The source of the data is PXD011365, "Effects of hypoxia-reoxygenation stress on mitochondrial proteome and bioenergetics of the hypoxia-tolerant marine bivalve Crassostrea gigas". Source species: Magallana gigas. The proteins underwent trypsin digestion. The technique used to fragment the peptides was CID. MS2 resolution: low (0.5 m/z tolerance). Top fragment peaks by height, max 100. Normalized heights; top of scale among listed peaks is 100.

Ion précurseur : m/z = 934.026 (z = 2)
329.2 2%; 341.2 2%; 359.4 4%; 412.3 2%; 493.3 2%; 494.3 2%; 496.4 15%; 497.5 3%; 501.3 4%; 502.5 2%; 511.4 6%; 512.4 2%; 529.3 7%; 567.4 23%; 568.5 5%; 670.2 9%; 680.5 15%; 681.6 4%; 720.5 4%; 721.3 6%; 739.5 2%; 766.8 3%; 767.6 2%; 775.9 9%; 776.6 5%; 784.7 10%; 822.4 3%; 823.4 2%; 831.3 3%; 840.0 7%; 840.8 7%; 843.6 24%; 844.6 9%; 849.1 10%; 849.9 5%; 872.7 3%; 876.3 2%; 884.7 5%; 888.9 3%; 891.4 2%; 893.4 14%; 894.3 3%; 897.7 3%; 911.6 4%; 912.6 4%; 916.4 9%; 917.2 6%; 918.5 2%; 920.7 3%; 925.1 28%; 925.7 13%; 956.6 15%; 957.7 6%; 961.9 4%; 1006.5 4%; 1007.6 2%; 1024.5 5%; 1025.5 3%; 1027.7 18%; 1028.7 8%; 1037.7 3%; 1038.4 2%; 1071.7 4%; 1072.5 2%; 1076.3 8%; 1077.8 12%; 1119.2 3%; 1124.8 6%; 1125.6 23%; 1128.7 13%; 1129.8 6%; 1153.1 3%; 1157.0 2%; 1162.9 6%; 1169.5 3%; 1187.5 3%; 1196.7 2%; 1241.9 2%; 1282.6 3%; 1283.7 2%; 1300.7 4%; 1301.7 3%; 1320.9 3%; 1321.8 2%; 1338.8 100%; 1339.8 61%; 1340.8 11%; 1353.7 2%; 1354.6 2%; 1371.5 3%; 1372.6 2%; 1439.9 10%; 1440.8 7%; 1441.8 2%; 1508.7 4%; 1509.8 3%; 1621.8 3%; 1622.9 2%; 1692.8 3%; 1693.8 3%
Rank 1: VAEQTPLTALYIAHLAR
Estimated confidence: 0.99
Other contenders: nothing close
PTMs: none | Chemical formula: C85H139N23O24 | Backbone bonds with an ion: 15 of 16 | Precursor neutral mass: 1866.037 Da | Residues whose order the peaks leave open: A16-R17
Peak annotations: 359.4 (y3), 496.4 (y4), 567.4 (y5), 680.5 (y6), 843.6 (y7), 956.6 (y8), 1027.7 (y9), 1128.7 (y10), 1241.9 (y11), 1338.8 (y12), 670.2 (y12^2), 1439.9 (y13), 720.5 (y13^2), 784.7 (y14^2), 849.1 (y15^2), 884.7 (y16^2), 529.3 (b5), 739.5 (b7), 911.6 (b9), 1024.5 (b10), 1300.7 (b12), 1621.8 (b15), 341.2 (y3-H2O), 1320.9 (y12-H2O), 511.4 (b5-H2O), 822.4 (b8-H2O), 501.3 (a5), 925.1 (p-H2O^2), 497.5 (y4 M+1), 568.5 (y5 M+1), 681.6 (y6 M+1), 844.6 (y7 M+1), 957.7 (y8 M+1), 1025.5 (b10 M+1), 1028.7 (y9 M+1), 1129.8 (y10 M+1), 1301.7 (b12 M+1), 1339.8 (y12 M+1), 1440.8 (y13 M+1), 1622.9 (b15 M+1)